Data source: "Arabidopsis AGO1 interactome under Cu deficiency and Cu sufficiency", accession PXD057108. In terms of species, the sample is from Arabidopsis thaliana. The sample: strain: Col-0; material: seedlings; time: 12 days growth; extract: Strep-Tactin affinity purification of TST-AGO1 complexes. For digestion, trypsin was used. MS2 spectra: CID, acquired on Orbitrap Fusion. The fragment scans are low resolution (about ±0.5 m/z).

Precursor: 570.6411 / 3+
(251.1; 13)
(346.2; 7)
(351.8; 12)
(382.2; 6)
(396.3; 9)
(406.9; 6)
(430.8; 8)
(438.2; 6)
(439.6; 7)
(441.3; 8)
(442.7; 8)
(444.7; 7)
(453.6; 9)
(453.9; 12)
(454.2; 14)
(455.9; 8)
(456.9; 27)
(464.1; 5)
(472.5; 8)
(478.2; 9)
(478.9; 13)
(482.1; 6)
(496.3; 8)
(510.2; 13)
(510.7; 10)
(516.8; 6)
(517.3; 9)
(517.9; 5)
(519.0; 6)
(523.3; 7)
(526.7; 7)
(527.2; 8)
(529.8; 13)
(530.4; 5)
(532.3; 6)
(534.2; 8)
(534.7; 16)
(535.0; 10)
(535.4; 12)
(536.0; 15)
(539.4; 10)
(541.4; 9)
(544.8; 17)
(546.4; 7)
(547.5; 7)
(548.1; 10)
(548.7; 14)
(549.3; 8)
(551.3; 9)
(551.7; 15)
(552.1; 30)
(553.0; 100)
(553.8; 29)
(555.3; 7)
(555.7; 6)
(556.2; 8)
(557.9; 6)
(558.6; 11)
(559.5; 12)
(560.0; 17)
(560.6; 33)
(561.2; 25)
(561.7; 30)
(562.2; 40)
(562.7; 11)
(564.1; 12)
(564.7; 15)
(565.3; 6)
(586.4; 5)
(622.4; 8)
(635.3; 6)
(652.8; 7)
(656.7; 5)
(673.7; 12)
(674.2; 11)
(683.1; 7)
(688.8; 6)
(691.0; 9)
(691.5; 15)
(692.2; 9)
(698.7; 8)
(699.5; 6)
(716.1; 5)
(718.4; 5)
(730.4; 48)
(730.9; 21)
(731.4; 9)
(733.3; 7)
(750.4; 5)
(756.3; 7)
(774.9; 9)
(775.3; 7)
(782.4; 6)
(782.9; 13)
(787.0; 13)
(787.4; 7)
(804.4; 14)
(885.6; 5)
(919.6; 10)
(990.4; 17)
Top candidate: HLLDKIADLESEAQK (99%)
Theoretical neutral mass: 1708.8996 Da
Mass error: +1.1 ppm
Intensity explained: 23%
Bonds covered: 10 of 14
Order not fixed by the main ion series: L3-K5, S11-A13
Ions assigned: 251.1 [b2] | 396.3 [b7^2+] | 453.9 [b8^2+] | 510.2 [b9^2+] | 552.1 [y10^2+] | 562.2 [y5] | 564.7 [parent-18^3+] | 673.7 [y12^2+ or b12-18^2+] | 691.5 [y6] | 718.4 [b13^2+] | 730.4 [y13^2+] | 782.4 [b14^2+] | 787.0 [y14^2+] | 804.4 [y7] | 919.6 [y8] | 990.4 [y9]